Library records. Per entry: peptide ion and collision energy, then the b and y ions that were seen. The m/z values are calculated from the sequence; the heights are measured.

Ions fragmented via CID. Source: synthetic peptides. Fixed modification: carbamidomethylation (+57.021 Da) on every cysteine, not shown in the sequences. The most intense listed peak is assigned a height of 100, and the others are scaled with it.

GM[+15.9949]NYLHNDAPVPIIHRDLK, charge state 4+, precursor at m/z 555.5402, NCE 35
(188.116, 3%) "y3^2+";
(205.064, 4%) "b2";
(223.466, 1%) "y5^3+";
(260.197, 12%) "y2";
(261.161, 3%) "y6^3+";
(266.166, 1%) "y4^2+";
(298.855, 1%) "y7^3+";
(319.107, 2%) "b3";
(331.206, 2%) "y8^3+";
(334.696, 1%) "y5^2+";
(364.229, 1%) "y9^3+";
(366.660, 6%) "b6^2+";
(375.224, 1%) "y3";
(391.238, 3%) "y6^2+";
(396.580, 19%) "y10^3+";
(420.259, 2%) "y11^3+";
(423.682, 2%) "b7^2+";
(458.602, 3%) "y12^3+";
(481.195, 4%) "b8^2+";
(482.170, 12%) "b4";
(496.306, 25%) "y8^2+";
(496.616, 25%) "y13^3+";
(516.714, 25%) "b9^2+";
(531.325, 20%) "y4";
(542.302, 27%) "y14^3+";
(545.840, 4%) "y9^2+";
(563.612, 1%) "b15^3+";
(565.240, 4%) "b10^2+";
(594.367, 100%) "y10^2+";
(595.254, 19%) "b5";
(614.774, 6%) "b11^2+";
(629.885, 9%) "y11^2+";
(634.351, 25%) "y16^3+";
(653.988, 36%) "b17^3+";
(663.301, 5%) "b12^2+";
(668.384, 6%) "y5";
(687.399, 5%) "y12^2+";
(691.683, 4%) "b18^3+";
(719.843, 4%) "b13^2+";
(732.313, 8%) "b6";
(744.420, 10%) "y13^2+";
(776.385, 3%) "b14^2+";
(781.468, 2%) "y6";
(844.914, 1%) "b15^2+";
(846.356, 1%) "b7";
(869.492, 7%) "y15^2+";
(894.552, 1%) "y7";
(961.383, 2%) "b8";
(980.478, 1%) "b17^2+";
(991.605, 1%) "y8";
(1008.045, 1%) "y17^2+";
(1032.420, 4%) "b9";
(1081.562, 1%) "y18^2+";
(1090.673, 1%) "y9";
(1228.542, 1%) "b11";
(1438.678, 1%) "b13"

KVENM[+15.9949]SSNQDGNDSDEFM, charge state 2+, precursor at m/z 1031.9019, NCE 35
(297.127, 5%) "y2";
(357.213, 6%) "b3";
(426.169, 5%) "y3";
(471.256, 7%) "b4";
(541.196, 6%) "y4";
(575.246, 2%) "b10^2+";
(618.292, 22%) "b5";
(628.228, 12%) "y5";
(705.324, 13%) "b6";
(718.291, 5%) "b13^2+";
(743.255, 10%) "y6";
(761.807, 4%) "b14^2+";
(792.356, 41%) "b7";
(819.321, 25%) "b15^2+";
(857.298, 22%) "y7";
(883.842, 80%) "b16^2+";
(906.399, 33%) "b8";
(914.320, 29%) "y8";
(957.376, 100%) "b17^2+";
(1034.457, 4%) "b9";
(1149.484, 45%) "b10";
(1157.405, 21%) "y10";
(1206.505, 10%) "b11";
(1271.448, 19%) "y11";
(1320.548, 20%) "b12";
(1358.480, 7%) "y12";
(1435.575, 30%) "b13";
(1445.512, 15%) "y13";
(1522.607, 14%) "b14";
(1592.547, 6%) "y14";
(1637.634, 8%) "b15";
(1706.590, 17%) "y15";
(1766.677, 18%) "b16";
(1835.633, 6%) "y16"

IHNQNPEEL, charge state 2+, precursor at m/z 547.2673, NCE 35
(247.130, 1%) "b4^2+";
(251.150, 3%) "b2";
(261.145, 5%) "y2";
(304.151, 1%) "b5^2+";
(352.677, 1%) "b6^2+";
(365.193, 1%) "b3";
(390.187, 1%) "y3";
(417.199, 6%) "b7^2+";
(481.720, 100%) "b8^2+";
(487.240, 41%) "y4";
(493.252, 5%) "b4";
(601.283, 4%) "y5";
(607.295, 46%) "b5";
(704.347, 2%) "b6";
(729.341, 1%) "y6";
(833.390, 25%) "b7";
(843.384, 2%) "y7";
(962.433, 10%) "b8";
(980.443, 1%) "y8"